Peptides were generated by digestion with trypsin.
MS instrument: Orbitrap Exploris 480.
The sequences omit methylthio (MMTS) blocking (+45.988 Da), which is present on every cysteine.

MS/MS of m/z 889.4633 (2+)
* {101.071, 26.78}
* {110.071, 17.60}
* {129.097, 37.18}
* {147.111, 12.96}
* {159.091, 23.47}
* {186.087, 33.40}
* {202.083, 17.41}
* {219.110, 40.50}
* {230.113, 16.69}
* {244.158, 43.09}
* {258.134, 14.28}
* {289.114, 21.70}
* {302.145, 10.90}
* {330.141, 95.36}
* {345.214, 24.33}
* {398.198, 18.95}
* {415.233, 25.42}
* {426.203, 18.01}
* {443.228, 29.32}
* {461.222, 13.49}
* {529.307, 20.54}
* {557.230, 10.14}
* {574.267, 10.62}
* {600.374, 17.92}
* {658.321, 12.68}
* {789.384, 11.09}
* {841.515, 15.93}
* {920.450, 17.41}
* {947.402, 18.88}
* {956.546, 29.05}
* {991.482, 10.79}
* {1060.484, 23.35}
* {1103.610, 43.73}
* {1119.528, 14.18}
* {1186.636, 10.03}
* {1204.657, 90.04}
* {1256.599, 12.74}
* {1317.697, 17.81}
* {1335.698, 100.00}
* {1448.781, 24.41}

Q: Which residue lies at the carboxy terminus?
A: Lysine, written K.

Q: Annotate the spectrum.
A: imm(Q) = 101.071 | y(1) = 147.111 | internal GQ = 186.087 | b(3) = 202.083 | a(4) = 302.145 | b(4) = 330.141 | y(3) = 345.214 | a(5) = 415.233 | b(5)-NH3 = 426.203 | b(5) = 443.228 | b(6) = 574.267 | y(6) = 600.374 | y(8) = 841.515 | y(9) = 956.546 | y(10) = 1103.610 | y(11)-H2O = 1186.636 | y(11) = 1204.657 | y(12)-H2O = 1317.697 | y(12) = 1335.698 | y(13) = 1448.781

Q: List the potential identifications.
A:
- SGGQIMTFDQLALATPK - 99%

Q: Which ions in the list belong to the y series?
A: y1, y3, y6, y8, y9, y10, y11, y12 and y13.